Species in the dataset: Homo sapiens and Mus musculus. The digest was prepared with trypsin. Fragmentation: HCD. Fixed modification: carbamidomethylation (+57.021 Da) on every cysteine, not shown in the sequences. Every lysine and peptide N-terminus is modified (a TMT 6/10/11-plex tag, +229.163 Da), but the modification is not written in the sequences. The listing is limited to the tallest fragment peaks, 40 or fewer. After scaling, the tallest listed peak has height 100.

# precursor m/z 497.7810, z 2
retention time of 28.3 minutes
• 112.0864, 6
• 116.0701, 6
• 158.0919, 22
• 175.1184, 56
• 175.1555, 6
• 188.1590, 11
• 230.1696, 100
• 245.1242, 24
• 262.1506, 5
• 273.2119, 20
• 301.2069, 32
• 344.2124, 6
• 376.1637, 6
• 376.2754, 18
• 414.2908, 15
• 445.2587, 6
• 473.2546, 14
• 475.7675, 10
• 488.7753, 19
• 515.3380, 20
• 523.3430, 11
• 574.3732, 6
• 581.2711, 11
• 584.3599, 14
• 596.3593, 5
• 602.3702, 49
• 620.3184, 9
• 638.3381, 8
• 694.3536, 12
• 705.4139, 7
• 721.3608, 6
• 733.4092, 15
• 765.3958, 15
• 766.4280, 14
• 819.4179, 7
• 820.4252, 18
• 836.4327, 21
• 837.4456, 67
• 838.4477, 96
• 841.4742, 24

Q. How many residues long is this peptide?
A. The peptide is 7 residues long.

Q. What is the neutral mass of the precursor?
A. By the relation M = (m/z − 1.00728) × 2, M is 993.547 Da.

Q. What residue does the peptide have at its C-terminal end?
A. Arginine, written R.

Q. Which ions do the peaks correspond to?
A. imm(R-NH3) = 112.0864, y1-NH3 = 158.0919, y1 = 175.1184, cleaved tag = 230.1696, y2-NH3 = 245.1242, y2 = 262.1506, a1 = 273.2119, b1 = 301.2069, y3-NH3 = 376.1637, b2 = 414.2908, precursor-H2O++ = 488.7753, b3 = 515.3380, a4 = 574.3732, y5 = 581.2711, b4-H2O = 584.3599, b4 = 602.3702, y6 = 694.3536, a5 = 705.4139, b5 = 733.4092

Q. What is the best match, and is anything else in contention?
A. ALTSMSR 0.99

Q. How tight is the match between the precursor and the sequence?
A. Calculation gives m/z 497.7813, hence an error of -0.6 ppm.

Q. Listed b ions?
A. b1, b2, b3, b4 and b5.

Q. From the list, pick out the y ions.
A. y1, y2, y5 and y6.

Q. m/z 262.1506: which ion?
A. The ion y2 accounts for m/z 262.1506: the last 2 residues (SR), charge 1+.